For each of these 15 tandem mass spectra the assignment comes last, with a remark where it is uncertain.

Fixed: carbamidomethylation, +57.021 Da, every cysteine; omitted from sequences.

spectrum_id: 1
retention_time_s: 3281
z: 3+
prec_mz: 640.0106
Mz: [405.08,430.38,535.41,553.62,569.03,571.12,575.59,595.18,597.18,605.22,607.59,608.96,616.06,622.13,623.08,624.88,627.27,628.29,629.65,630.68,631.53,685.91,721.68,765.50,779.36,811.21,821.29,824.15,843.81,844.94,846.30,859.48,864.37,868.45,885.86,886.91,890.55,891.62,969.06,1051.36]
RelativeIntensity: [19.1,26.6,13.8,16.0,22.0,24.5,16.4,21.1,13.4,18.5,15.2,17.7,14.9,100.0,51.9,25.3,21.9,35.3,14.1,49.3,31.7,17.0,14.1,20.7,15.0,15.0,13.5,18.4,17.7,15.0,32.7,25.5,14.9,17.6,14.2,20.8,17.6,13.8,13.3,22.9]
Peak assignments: -
Leading candidate: no confident match
Neutral mass: 1917.010 Da

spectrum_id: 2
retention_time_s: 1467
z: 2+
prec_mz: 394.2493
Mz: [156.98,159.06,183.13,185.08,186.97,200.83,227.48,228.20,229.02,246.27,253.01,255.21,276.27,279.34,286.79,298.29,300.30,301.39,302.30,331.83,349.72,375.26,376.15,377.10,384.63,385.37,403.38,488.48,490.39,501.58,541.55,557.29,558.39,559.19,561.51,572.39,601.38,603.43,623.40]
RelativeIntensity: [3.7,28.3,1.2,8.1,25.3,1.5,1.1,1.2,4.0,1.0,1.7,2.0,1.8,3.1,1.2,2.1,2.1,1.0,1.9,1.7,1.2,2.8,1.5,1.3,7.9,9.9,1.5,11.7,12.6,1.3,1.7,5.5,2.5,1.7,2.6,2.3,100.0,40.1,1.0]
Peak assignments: a2 at 159.06, b2 at 186.97, b3 at 300.30, y3 at 375.26, p-H2O²⁺ at 385.37, y4 at 488.48, y5 at 601.38
Leading candidate: SVILVEK [50%]
Neutral mass: 786.484 Da

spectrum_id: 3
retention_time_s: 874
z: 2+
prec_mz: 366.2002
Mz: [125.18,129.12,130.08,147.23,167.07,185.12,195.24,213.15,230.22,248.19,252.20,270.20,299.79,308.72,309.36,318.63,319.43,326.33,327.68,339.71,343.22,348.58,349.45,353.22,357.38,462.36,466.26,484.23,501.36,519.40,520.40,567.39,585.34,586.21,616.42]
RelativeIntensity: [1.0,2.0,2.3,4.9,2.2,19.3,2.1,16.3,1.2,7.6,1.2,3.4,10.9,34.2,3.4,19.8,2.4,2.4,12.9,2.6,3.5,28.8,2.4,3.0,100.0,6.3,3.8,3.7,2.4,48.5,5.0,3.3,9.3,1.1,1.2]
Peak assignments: y1-H2O at 129.12, y1-NH3 at 130.08, y1 at 147.23, a2 at 185.12, b2-H2O at 195.24, b2 at 213.15, y2-H2O at 230.22, y2 at 248.19, b3-H2O at 252.20, b3 at 270.20, y6-H2O²⁺ at 299.79, y6²⁺ at 308.72, b4-H2O at 353.22, p-H2O²⁺ at 357.38, y4 at 462.36, b5-H2O at 466.26, b5 at 484.23, y5-H2O at 501.36, y5 at 519.40, y5 13C at 520.40, b6-H2O at 567.39, b6 at 585.34, b6 13C at 586.21
Leading candidate: DPGTLTK [85%]
Neutral mass: 730.386 Da

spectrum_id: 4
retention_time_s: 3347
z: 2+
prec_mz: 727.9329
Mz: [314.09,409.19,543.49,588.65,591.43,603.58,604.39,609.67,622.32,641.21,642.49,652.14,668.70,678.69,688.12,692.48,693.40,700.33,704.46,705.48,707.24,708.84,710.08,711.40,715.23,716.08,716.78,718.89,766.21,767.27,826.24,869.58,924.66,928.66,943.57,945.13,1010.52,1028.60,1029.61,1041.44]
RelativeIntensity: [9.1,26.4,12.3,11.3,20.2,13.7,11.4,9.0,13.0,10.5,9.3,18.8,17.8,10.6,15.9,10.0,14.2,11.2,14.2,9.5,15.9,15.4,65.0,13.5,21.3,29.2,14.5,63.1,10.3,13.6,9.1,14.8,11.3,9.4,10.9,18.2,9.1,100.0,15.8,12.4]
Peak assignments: b3 at 314.09, b4-H2O at 409.19, y5 at 591.43, y12²⁺ at 678.69, y6 at 704.46, p-H2O²⁺ at 718.89, y9 at 1028.60, y9 13C at 1029.61
Leading candidate: VLTLPLNISDTLR [85%]
Neutral mass: 1453.851 Da

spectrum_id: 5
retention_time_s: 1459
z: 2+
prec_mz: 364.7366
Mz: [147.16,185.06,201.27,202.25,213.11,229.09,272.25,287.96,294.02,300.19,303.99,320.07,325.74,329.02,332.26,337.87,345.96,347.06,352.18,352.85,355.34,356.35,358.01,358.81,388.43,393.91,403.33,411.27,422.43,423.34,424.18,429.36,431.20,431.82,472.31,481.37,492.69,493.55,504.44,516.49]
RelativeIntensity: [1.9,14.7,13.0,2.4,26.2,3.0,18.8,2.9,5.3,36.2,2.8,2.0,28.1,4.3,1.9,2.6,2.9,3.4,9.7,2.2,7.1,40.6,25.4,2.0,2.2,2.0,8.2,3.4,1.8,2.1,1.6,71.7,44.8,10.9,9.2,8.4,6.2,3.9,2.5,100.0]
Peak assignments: -
Leading candidate: no peptide assigned
Neutral mass: 727.459 Da

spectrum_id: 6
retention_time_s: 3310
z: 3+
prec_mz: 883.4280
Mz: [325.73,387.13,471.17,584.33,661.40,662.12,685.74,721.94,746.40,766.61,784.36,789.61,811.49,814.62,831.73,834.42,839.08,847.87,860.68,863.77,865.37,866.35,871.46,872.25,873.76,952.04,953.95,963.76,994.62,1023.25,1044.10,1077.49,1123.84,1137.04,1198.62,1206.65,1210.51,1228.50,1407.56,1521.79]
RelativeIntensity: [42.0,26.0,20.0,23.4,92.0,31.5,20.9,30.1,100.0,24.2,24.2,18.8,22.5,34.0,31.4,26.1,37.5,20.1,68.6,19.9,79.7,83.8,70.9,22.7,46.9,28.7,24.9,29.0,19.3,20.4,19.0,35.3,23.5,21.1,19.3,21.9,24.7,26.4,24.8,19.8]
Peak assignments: y14²⁺ at 721.94, y8 at 746.40, y9 at 860.68, b16²⁺ at 952.04, b18²⁺ at 1044.10, b9 at 1077.49, b10 at 1206.65, b23-H2O²⁺ at 1228.50
Leading candidate: NPLVEYYVVENFGTYNPSSGATAR [60%]
Neutral mass: 2647.262 Da

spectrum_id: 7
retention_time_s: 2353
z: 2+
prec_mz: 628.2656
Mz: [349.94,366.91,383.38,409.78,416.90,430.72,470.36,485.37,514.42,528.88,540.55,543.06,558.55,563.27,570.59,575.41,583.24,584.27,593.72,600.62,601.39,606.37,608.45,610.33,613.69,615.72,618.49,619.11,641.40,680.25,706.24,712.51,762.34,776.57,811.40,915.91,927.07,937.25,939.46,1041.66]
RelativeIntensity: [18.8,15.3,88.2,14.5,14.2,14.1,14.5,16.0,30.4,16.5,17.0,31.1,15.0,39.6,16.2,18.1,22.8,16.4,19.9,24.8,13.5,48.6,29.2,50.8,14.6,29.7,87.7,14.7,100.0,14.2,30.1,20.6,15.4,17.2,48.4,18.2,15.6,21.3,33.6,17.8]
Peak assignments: -
Leading candidate: unidentified
Neutral mass: 1254.517 Da

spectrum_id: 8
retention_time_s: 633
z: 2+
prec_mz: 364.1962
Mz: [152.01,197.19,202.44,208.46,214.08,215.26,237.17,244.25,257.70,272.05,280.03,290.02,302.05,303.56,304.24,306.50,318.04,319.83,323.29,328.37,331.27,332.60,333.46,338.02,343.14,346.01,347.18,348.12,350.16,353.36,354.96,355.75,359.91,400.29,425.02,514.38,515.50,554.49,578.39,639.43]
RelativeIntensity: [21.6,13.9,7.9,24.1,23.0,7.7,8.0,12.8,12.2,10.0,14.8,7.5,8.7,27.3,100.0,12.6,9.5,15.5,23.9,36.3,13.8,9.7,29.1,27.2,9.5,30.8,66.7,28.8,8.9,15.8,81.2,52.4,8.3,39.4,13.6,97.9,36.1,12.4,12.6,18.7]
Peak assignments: b2-NH3 at 197.19, b2 at 214.08, y5²⁺ at 257.70, b3 at 328.37, p-H2O²⁺ at 354.96, y4 at 400.29, y5 at 514.38, y5 13C at 515.50
Leading candidate: NVNPAGR [30%]
Neutral mass: 726.378 Da

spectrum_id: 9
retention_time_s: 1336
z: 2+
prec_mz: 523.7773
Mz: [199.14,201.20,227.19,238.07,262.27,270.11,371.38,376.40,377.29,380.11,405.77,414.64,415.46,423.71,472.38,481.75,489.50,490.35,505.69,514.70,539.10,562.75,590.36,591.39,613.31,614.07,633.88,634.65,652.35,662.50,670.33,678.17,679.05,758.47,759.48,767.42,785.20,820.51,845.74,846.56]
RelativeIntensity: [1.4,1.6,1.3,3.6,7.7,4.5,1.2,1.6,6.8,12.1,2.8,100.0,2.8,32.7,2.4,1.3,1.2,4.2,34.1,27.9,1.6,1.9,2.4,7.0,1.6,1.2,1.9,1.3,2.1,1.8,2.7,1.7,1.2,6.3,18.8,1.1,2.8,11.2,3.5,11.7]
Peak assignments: -
Leading candidate: unassigned
Neutral mass: 1045.540 Da

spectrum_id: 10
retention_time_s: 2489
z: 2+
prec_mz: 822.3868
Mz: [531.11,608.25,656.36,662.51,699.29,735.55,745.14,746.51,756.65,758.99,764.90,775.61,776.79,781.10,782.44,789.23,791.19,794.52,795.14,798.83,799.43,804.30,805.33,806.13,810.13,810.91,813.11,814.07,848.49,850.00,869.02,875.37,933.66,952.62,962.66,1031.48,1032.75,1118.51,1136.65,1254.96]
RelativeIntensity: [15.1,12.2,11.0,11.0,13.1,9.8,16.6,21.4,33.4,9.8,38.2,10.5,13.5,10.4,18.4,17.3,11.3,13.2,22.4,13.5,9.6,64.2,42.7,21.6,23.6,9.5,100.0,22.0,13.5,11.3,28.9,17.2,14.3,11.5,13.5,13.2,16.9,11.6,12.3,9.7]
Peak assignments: -
Leading candidate: unidentified
Neutral mass: 1642.759 Da

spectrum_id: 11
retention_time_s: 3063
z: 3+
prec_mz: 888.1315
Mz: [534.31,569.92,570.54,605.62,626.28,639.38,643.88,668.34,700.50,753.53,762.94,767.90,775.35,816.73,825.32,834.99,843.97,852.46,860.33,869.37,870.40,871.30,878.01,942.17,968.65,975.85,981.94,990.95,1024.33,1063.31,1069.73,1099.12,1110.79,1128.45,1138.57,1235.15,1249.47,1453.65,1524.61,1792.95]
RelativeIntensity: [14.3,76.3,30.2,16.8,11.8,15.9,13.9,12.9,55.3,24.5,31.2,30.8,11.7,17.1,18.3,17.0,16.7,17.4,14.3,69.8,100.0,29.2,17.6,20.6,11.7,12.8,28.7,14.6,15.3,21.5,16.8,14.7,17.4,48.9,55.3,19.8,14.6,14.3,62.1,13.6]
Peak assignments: -
Leading candidate: no reliable match
Neutral mass: 2661.373 Da

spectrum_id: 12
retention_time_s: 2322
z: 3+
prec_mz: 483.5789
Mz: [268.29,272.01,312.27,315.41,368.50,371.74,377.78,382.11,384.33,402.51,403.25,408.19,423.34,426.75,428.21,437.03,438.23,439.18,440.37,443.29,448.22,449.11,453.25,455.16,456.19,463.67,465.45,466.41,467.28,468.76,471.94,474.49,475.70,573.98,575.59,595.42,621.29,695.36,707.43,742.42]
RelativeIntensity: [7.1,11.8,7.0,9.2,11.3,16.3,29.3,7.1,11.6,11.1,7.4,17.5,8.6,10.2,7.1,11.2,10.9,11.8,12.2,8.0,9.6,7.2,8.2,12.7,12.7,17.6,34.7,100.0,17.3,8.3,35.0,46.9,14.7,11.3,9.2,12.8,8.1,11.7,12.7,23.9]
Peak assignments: -
Leading candidate: unknown
Neutral mass: 1447.715 Da

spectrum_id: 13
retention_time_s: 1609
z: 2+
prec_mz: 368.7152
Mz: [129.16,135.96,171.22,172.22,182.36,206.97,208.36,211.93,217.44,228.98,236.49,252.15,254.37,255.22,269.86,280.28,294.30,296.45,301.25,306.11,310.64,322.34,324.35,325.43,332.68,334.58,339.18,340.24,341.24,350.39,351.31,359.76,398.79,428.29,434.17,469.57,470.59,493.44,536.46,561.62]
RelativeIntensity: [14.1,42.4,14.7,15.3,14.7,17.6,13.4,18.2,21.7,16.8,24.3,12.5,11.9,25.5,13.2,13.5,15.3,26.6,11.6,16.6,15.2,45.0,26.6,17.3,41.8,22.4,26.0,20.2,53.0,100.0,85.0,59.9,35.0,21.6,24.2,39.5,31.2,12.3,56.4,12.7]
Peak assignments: -
Leading candidate: no confident match
Neutral mass: 735.416 Da

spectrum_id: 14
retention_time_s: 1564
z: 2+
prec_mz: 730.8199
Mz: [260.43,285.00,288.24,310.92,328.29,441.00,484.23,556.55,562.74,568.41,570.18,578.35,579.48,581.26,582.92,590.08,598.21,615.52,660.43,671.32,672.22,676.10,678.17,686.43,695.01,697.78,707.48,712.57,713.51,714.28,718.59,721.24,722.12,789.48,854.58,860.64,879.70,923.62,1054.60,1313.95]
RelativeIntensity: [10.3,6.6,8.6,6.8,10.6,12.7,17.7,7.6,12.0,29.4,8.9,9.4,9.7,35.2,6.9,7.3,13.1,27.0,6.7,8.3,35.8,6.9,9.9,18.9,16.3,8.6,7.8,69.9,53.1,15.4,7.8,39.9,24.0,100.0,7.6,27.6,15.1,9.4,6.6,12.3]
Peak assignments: y2 at 260.43, b4 at 441.00, y11²⁺ at 568.41, y6 at 578.35, b6 at 672.22, y8 at 789.48, y9 at 860.64
Leading candidate: [Gln->pyro-Glu]-QDVDCAPNSSSGLK [90%]
Neutral mass: 1459.625 Da

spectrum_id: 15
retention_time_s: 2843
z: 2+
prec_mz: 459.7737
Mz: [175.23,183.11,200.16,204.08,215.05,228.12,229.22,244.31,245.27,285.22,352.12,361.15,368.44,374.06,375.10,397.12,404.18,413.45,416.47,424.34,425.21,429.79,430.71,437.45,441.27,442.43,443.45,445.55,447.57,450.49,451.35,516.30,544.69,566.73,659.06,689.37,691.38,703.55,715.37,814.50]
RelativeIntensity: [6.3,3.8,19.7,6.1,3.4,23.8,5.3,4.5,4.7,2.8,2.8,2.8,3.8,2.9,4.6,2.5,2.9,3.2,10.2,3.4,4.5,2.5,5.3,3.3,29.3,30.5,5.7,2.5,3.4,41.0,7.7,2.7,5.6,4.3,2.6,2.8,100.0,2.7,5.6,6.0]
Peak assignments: a2 at 200.16, y2 at 204.08, b2 at 228.12, b3 at 375.10, p-H2O²⁺ at 450.49, y6 at 691.38, b6 at 715.37
Leading candidate: NLFNIIGK [50%]
Neutral mass: 917.533 Da

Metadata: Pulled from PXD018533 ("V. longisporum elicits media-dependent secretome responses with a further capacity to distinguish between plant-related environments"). Taxonomy: Verticillium longisporum. Sample details: strain: Vl43; material: culture supernatant (exoproteome); medium: simulated xylem medium; time: 4 days in test medium after 4 days pre-culture. The protease here was trypsin. The peptide ions were fragmented by CID; the mass spectrometer was LTQ Orbitrap Velos. Fragments were measured at unit resolution, so match them within 0.5 m/z.